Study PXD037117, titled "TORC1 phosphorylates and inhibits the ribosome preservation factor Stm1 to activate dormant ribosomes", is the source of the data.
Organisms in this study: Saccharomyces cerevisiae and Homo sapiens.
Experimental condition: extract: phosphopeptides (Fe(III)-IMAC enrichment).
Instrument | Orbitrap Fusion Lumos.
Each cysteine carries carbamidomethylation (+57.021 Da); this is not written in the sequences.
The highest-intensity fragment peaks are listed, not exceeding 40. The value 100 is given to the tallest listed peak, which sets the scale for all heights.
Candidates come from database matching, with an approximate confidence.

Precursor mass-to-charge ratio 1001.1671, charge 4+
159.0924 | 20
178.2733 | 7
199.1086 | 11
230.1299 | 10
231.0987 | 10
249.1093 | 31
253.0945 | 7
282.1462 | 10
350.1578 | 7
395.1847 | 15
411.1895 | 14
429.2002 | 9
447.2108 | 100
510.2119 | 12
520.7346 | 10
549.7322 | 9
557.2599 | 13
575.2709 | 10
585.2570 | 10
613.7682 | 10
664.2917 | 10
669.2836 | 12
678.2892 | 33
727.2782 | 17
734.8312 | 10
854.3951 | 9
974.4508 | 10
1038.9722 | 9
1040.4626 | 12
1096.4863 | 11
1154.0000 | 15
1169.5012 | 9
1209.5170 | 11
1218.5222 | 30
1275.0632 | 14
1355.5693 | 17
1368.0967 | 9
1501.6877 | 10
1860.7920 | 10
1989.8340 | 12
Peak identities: y2 +TE (249.1093), y3 +T (350.1578), y4 +P (447.2108), y5 +Q (575.2709), y17++ (974.4508), y18++ +E (1038.9722), y19++ +D (1096.4863), y20++ +D (1154.0000), y21++ +E (1218.5222), y22++ +I (1275.0632), y24++ +GE (1368.0967), b3 +WAH (395.1847), b4 +D (510.2119), b12++ (727.2782), y2-H2O (231.0987), y4-H2O (429.2002), y5-H2O (557.2599), y21-H2O++ (1209.5170), b7-H3PO4 (854.3951), b9-H3PO4 (1040.4626), b9-H3PO4++ (520.7346), b10-H3PO4 (1169.5012), b10-H3PO4++ (585.2570), b11-H3PO4++ (613.7682), b12-H3PO4 (1355.5693), b12-H3PO4++ (678.2892), b13-H3PO4++ (734.8312), a2 (230.1299), int. PT (199.1086), int. HD (253.0945), immonium W (159.0924)
Candidate sequences:
1. WAHDKFS[+79.9663]GEEGEIEDDESGTENREEKDNIQPTTE: 98%
Mods: phosphorylation on S7 | Calculated mass: 4000.6396 Da | Precursor error: -0.1 ppm | Matched intensity: 84% | Precursor neutral mass: 4000.639 Da